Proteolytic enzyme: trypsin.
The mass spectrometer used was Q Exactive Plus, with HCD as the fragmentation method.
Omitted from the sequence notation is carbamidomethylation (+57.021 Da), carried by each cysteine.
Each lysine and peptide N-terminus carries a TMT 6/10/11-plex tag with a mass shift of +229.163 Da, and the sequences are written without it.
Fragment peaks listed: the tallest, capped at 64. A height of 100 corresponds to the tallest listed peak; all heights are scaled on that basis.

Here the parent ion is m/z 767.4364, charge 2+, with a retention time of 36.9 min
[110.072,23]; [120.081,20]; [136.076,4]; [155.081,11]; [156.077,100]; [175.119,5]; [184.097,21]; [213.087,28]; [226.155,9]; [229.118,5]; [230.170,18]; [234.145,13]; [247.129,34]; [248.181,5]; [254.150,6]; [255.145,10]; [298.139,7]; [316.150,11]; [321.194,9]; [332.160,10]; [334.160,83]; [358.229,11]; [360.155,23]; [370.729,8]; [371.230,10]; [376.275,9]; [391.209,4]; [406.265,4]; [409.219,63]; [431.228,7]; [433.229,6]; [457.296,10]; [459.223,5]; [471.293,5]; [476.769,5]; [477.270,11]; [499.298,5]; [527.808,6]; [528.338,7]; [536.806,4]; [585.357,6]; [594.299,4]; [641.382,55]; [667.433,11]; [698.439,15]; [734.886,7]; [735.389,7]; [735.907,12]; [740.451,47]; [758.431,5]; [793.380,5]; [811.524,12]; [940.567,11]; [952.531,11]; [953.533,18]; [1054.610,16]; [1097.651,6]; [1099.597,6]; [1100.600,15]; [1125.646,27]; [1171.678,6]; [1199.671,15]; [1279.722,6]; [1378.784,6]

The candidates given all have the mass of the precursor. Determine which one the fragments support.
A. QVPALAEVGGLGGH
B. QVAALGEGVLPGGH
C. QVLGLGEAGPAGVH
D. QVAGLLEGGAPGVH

The answer is D.

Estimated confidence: 0.99
What each peak is:
ion	m/z
immonium H	110.072
y1	156.077
cleaved tag	230.170
internal PGV	254.150
y2	255.145
b1	358.229
y4-H2O	391.209
y4	409.219
b2	457.296
b3	528.338
b4	585.357
y7	594.299
b5	698.439
prec-H2O++	758.431
b6	811.524
b7	940.567
b9	1054.610
a10	1097.651
b10	1125.646
b12	1279.722
b13	1378.784